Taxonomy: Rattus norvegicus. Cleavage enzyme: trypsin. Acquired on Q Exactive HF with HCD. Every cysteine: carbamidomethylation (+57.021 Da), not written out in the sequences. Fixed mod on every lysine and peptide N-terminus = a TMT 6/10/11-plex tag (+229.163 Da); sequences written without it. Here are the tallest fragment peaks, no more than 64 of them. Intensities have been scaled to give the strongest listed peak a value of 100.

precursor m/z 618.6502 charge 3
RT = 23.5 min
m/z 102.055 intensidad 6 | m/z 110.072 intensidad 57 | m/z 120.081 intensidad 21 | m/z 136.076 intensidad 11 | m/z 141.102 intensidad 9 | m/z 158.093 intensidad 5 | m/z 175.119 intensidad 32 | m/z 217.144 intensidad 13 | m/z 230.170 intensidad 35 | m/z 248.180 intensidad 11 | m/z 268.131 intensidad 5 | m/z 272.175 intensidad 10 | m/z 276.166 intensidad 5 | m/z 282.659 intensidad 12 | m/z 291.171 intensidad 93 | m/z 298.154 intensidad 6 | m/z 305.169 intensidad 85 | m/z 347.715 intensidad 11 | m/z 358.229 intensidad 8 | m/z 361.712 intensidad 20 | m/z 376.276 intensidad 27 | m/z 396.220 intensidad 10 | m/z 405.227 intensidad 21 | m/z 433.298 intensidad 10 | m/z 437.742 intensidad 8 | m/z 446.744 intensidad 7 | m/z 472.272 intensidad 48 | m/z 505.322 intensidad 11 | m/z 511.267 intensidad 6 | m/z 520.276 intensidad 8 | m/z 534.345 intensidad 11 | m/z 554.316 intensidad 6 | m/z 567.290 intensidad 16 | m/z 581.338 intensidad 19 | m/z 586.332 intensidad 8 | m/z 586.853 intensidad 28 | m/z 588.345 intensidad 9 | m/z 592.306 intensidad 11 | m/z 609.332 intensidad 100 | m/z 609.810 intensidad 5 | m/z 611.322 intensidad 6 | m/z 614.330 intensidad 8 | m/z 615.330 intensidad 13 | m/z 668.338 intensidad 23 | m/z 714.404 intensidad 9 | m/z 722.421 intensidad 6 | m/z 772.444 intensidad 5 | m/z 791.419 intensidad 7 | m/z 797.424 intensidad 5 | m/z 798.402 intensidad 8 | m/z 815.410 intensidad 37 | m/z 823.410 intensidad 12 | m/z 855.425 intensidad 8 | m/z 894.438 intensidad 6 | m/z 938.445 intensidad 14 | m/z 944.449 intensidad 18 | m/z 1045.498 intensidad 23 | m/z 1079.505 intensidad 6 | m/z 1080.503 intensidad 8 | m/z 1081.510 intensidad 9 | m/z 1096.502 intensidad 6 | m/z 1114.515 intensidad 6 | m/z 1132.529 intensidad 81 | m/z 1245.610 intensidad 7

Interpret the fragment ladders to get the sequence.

For the precursor at m/z 618.6502 in charge state 3+, the neutral mass is 1852.929 Da.

Here is the y series, read from the C-terminus and starting from water plus a proton (19.018):
y1 175.119: +156.101 = R
y2 276.166: +101.047 = T
y4 567.290: +291.124 = a gap consistent with Q + Y
y5 668.338: +101.048 = T
y6 815.410: +147.072 = F
y7 944.449: +129.039 = E
y8 1045.498: +101.049 = T
y9 1132.529: +87.031 = S
y10 1245.610: +113.081 = L/I
Delta (MH+ - last y): 608.33 = residues not identified by this step

Starting from a proton (1.007), the b series reads from the N-terminus:
b1 358.229: +357.222 = Q with the terminal +229.16
b2 472.272: +114.043 = N
b3 609.332: +137.060 = H
b4 722.421: +113.089 = L/I

Combined: QNHLSTEFT[291.124 Da]TR. These steps give only the mass of each gap. Leu and Ile weigh the same, so both are written L.

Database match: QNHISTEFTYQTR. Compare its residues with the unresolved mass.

The gap of 291.124 is YQ, calculated 291.122.
Peptide mass: 1852.927 Da (calculated).

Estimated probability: 99%
Fragment ions: immonium E 102.055, immonium H 110.072, immonium F 120.081, immonium Y 136.076, y1-NH3 158.093, y1 175.119, intact tag 230.170, y2 276.166, b3^2+ 305.169, b1 358.229, b4^2+ 361.712, b5-H2O^2+ 396.220, b5^2+ 405.227, b6-H2O^2+ 446.744, b2 472.272, b7-H2O^2+ 511.267, b7^2+ 520.276, y4 567.290, a3 581.338, b3-NH3 592.306, b3 609.332, y5 668.338, b4 722.421, y6 815.410, y7 944.449, y8 1045.498, y9-H2O 1114.515, y9 1132.529, y10 1245.610